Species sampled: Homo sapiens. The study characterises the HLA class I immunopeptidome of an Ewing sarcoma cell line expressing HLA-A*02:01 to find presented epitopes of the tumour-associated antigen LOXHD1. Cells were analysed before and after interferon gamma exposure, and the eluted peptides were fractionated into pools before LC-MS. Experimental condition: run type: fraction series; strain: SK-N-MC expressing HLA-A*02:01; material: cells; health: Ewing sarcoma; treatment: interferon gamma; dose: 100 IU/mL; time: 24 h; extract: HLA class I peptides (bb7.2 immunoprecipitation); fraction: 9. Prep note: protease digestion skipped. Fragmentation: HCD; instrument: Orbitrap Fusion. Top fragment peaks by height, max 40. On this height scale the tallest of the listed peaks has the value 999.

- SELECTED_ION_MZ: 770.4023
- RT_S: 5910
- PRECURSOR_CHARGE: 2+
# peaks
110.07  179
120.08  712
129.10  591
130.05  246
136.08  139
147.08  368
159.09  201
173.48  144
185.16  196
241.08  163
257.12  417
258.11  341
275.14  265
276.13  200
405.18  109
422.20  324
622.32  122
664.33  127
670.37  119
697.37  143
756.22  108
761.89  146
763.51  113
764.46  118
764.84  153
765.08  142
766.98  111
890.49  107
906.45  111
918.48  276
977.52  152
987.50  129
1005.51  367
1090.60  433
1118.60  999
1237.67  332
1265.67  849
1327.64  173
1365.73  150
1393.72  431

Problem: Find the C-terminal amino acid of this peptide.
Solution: Q = glutamine.

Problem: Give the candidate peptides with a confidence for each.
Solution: {"VLWDRTFSLFQQ": "firm"}

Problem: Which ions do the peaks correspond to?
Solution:
| m/z | ion |
|---|---|
| 147.08 | y1 |
| 275.14 | y2 |
| 422.20 | y3 |
| 622.32 | y5 |
| 1327.64 | y10 |
| 664.33 | y10^2 |
| 670.37 | b5 |
| 918.48 | b7 |
| 1005.51 | b8 |
| 1118.60 | b9 |
| 1265.67 | b10 |
| 1393.72 | b11 |
| 697.37 | b11^2 |
| 130.05 | y1-NH3 |
| 257.12 | y2-H2O |
| 258.11 | y2-NH3 |
| 405.18 | y3-NH3 |
| 987.50 | b8-H2O |
| 185.16 | a2 |
| 890.49 | a7 |
| 977.52 | a8 |
| 1090.60 | a9 |
| 1237.67 | a10 |
| 1365.73 | a11 |
| 761.89 | parent-NH3^2 |
| 276.13 | int(FQ) |
| 120.08 | imm. F |
| 159.09 | imm. W |

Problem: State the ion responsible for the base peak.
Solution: The ion observed at m/z 1118.60 is b9. It represents the first 9 residues (VLWDRTFSL), charge 1+.

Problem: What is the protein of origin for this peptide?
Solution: Signal transducer and activator of transcription 1-alpha/beta (STAT1, P42224), residues 300 to 311.

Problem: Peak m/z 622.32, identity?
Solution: m/z 622.32 is identified as y5, representing the last 5 residues (SLFQQ), charge 1+.